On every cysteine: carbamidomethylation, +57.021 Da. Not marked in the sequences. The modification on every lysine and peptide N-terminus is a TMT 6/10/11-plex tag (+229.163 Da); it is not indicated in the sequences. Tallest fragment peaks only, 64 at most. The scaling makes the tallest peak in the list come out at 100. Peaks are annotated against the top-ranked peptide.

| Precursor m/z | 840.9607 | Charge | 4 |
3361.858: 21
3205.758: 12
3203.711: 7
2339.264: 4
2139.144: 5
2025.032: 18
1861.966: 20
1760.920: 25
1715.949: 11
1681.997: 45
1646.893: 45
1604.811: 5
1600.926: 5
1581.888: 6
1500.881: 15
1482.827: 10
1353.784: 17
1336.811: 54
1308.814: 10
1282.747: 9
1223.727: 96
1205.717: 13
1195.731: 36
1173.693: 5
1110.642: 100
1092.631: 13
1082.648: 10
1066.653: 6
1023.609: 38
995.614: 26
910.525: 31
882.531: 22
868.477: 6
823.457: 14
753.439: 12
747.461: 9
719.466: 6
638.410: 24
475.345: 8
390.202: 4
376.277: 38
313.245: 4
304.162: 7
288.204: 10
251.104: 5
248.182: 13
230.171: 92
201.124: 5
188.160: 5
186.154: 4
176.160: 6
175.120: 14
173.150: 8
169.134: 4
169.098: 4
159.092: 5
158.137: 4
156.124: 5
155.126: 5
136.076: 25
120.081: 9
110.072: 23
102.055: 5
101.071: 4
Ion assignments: y1 = 376.277 | y2 = 475.345 | y3 = 638.410 | y4 = 753.439 | y7 = 1282.747 | y8 = 1353.784 | y9 = 1482.827 | y11 = 1760.920 | y12 = 1861.966 | y13 = 2025.032 | b1 = 390.202 | b2 = 747.461 | b3 = 910.525 | b4 = 1023.609 | b5 = 1110.642 | b6 = 1223.727 | b7 = 1336.811 | b9 = 1600.926 | b10 = 1715.949 | b5-18 = 1092.631 | b6-18 = 1205.717 | a2 = 719.466 | a3 = 882.531 | a4 = 995.614 | a5 = 1082.648 | a6 = 1195.731 | a7 = 1308.814 | int. IS = 201.124 | imm E = 102.055 | imm Y = 136.076 | cleaved tag = 230.171
Putative peptide: CKYISLIYTN(+0.98)YEAGKDDYVK
Est. probability: 0.99
Next best: none
Formula: C143[13C]16H246N28[15N]4O44S
Error: +0.1 ppm
Intensity explained: 70%
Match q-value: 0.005
Species: Homo sapiens

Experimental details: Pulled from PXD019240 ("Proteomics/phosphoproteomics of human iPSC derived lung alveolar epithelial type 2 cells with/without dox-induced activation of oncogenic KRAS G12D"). The sample was taken from Homo sapiens. Recorded for this sample: strain: iPSC line with NKX2-1 GFP and SFTPC tdTomato reporters; material: iPSC-derived alveolar epithelial type 2 cells; genotype: doxycycline-inducible KRAS G12D in AAVS1; extract: whole proteome; tmt mix: doxycycline vs vehicle. The proteins underwent trypsin digestion. These spectra were measured on Q Exactive HF-X. Peaks come from MaxQuant's processed lists, in which most multiply charged fragments are given as 1+.